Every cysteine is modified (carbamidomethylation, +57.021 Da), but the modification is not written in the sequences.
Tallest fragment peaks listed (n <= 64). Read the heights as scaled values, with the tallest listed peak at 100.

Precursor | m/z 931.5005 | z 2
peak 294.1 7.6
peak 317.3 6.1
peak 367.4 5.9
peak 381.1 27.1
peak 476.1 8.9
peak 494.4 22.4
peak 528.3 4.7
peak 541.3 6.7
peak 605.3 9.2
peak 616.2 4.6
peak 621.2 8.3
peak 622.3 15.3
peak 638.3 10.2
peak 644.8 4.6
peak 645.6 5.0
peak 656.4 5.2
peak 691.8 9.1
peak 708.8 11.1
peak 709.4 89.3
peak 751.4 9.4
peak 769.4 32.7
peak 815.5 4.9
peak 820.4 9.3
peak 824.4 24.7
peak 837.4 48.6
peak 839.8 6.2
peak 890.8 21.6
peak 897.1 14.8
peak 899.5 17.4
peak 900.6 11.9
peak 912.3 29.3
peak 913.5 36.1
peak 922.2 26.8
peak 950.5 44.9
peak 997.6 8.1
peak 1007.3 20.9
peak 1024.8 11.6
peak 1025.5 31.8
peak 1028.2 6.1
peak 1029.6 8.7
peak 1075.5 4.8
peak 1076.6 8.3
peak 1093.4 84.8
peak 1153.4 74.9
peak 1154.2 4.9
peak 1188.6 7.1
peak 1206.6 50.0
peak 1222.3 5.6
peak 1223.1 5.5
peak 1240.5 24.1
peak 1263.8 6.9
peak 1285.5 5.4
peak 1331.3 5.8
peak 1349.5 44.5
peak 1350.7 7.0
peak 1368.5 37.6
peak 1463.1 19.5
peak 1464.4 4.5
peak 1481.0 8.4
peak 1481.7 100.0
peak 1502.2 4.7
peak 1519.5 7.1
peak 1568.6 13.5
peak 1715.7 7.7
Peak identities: 294.1 y2+ +M(+15.99)K; 381.1 y3+ +S; 494.4 y4+ +L; 622.3 y5+ +Q; 709.4 y6+ +S; 837.4 y7+ +Q; 950.5 y8+ +L; 1093.4 y9+ +E(+14.02); 1206.6 y10+ +I; 1349.5 y11+ +E(+14.02); 824.4 y14++ +QGL; 656.4 b6+; 769.4 b7+ +I; 912.3 b8+ +E(+14.02); 1025.5 b9+ +L; 1153.4 b10+ +Q; 1240.5 b11+ +S; 1368.5 b12+ +Q; 1481.7 b13+ +L; 1568.6 b14+ +S; 1715.7 b15+ +M(+15.99); 605.3 y5-NH3+; 1075.5 y9-H2O+; 1188.6 y10-H2O+; 815.5 y14-H2O++; 638.3 b6-H2O+; 751.4 b7-H2O+; 1007.3 b9-H2O+; 476.1 y4-H2O+ or y8++; 922.2 p-H2O++
Candidate sequences:
  TLQGLE(+14.02)IE(+14.02)LQSQLSM(+15.99)K (80%)
  TIQGLE(+14.02)IE(+14.02)LQSQLSM(+15.99)K (10%)
These differ only by I and L, which have the same mass.
Observed mass: 1860.986 Da

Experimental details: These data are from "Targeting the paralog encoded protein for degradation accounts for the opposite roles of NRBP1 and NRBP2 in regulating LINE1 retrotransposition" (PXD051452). Sample species: Homo sapiens. Sample conditions: strain: MCF-7; material: cells; extract: immunoprecipitate, in-gel trypsin digest. The proteins were cleaved with trypsin. The fragment scans are low resolution (about ±0.5 m/z).